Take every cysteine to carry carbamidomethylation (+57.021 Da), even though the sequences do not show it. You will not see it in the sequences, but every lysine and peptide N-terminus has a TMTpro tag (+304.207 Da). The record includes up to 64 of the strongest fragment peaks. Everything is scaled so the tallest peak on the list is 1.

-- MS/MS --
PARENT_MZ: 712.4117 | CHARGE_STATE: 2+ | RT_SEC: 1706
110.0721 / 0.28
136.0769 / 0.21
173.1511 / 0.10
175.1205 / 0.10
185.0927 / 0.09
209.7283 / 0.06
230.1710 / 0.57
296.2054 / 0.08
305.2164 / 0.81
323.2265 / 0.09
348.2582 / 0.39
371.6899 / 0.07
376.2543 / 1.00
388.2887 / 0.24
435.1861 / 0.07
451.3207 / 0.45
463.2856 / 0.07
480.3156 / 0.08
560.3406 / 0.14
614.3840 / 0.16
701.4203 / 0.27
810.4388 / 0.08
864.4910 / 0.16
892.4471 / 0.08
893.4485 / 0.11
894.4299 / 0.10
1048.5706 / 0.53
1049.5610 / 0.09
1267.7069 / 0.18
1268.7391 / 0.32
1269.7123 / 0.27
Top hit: APSYSYK
Est. probability: 0.99
Calculated mass: 1422.8004 Da
Mass error: +5.9 ppm
Matched intensity: 59%
Cleavages seen: 5 of 6
Protein match: Guanine nucleotide exchange factor DBS (Mcf2l, Q64096)
Location: 886-892
Neutral mass: 1422.809 Da
Peaks accounted for: 451.3207 (y1), 614.3840 (y2), 701.4203 (y3), 864.4910 (y4), 1048.5706 (y6), 376.2543 (b1), 560.3406 (b3), 810.4388 (b5), 348.2582 (a1), 185.0927 (internal PS), 136.0769 (immonium Y), 305.2164 (tag ion)

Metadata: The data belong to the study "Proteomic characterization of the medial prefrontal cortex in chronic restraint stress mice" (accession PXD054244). The sample was obtained from Mus musculus. Conditions of this sample: material: medial prefrontal cortex. The sample was digested using trypsin. Acquired on Orbitrap Fusion Lumos.